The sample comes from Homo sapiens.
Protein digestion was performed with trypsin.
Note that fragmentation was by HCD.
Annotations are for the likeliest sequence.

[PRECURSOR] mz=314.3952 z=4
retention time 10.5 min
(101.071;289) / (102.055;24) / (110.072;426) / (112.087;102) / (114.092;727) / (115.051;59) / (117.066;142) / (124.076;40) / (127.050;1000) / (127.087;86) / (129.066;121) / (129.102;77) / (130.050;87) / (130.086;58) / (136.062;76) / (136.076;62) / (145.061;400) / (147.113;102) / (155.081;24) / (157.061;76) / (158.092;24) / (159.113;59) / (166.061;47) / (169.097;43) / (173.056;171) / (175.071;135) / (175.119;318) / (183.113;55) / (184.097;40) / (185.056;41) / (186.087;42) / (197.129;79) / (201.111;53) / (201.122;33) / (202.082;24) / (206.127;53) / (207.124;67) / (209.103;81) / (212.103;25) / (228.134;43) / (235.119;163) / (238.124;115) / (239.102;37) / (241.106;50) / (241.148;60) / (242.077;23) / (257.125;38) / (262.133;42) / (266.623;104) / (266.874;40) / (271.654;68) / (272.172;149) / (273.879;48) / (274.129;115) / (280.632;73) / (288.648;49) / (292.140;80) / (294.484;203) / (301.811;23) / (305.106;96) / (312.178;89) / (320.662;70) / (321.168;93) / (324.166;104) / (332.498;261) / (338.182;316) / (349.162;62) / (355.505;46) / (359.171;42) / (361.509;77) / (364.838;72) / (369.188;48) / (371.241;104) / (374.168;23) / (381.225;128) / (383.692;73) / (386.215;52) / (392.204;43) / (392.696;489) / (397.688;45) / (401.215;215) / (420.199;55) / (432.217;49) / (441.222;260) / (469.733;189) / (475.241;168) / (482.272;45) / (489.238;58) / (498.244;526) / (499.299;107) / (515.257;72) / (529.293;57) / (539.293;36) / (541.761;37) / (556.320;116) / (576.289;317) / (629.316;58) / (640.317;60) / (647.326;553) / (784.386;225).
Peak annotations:
mz,ion
175.119,y1
338.182,y2
475.241,y3
238.124,y3^2+
576.289,y4
288.648,y4^2+
647.326,y5
324.166,y5^2+
784.386,y6
392.696,y6^2+
262.133,y6^3+
441.222,y7^2+
294.484,y7^3+
469.733,y8^2+
498.244,y9^2+
332.498,y9^3+
541.761,y10^2+
361.509,y10^3+
173.056,b2
158.092,y1-NH3
629.316,y5-H2O
383.692,y6-H2O^2+
432.217,y7-H2O^2+
489.238,y9-H2O^2+
242.077,b3-H2O
145.061,a2
115.051,internal GG
127.087,internal GP-CO
155.081,internal GP
202.082,internal SGG
207.124,internal PH-CO
209.103,internal HA
212.103,internal GGP
235.119,internal PH
292.140,internal GPH
349.162,internal GGPH
110.072,Imm-H
112.087,Imm-R-NH3
136.076,Imm-Y
Proposed peptide: GDSGGPHATHYR (confidence 99%)
Mods: none
Formula: C52H75N19O18
Share of listed intensity explained: 51%
Cleavages seen: 10 of 11
Source protein: Coagulation factor VII (F7, P08709)
Residues: 402-413
Order taken from the database: G1-D2